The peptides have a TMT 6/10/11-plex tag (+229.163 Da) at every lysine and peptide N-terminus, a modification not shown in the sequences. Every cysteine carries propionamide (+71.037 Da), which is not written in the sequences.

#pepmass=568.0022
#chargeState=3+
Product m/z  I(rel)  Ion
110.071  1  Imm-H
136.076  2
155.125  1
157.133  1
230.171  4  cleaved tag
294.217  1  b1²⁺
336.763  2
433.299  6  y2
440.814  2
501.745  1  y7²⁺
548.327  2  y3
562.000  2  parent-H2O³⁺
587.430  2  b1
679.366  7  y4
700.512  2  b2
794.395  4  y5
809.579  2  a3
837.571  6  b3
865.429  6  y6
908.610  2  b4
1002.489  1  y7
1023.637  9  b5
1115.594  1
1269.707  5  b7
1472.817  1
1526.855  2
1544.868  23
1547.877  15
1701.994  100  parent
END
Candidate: KIHADMDGK
How sure: 0.99
Chemical formula: C66[13C]12H131N16[15N]3O20S
Monoisotopic mass: 1700.9852 Da
Error: -0.3 ppm
Bonds covered: 7 of 8
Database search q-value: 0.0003

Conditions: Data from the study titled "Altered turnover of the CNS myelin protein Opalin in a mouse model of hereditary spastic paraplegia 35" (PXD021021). This one is from Mus musculus. Recorded for this sample: material: brain myelin; mixed conditions: wild type and FA2H knockout at 6, 13 and 17 months. The sample was digested using trypsin. Instrument of acquisition: LTQ Orbitrap Velos. Fragment m/z values are singly charged equivalents where a charge could be assigned, and as recorded otherwise.